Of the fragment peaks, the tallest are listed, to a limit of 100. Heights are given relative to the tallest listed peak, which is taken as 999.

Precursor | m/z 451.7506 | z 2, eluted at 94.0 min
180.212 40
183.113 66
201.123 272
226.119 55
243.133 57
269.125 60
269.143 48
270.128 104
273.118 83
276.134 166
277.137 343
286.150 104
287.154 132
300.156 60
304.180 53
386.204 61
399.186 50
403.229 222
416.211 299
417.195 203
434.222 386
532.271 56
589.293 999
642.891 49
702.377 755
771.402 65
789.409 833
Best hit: LSLGELDR
Conf.: confident, 99%
Modified residues: none; Molecular formula: C38H67N11O14; Calculated mass: 901.4869 Da; Mass error: -0.3 ppm; Cleavages seen: 5 of 7; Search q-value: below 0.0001; Source protein: DNA mismatch repair protein MutL (mutL, Q8KAX3); Taxon: Chlorobaculum tepidum; Order taken from the database: L6-R8
Assigned peaks:
  183.113 b2-H2O
  201.123 b2
  243.133 internal EL
  273.118 y2-NH3
  300.156 internal LGE
  386.204 y3-NH3
  403.229 y3
  532.271 y4
  589.293 y5
  702.377 y6
  771.402 y7-H2O
  789.409 y7

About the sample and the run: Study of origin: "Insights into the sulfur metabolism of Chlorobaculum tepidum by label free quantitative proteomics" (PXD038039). Taxonomy: Chlorobaculum tepidum TLS. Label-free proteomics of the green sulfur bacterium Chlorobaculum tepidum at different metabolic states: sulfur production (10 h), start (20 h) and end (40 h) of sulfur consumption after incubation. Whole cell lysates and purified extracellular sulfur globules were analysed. Sample details: material: whole cell lysate; time: 40 hours post incubation. Proteins were proteolysed with trypsin. Fragment ions were generated by HCD.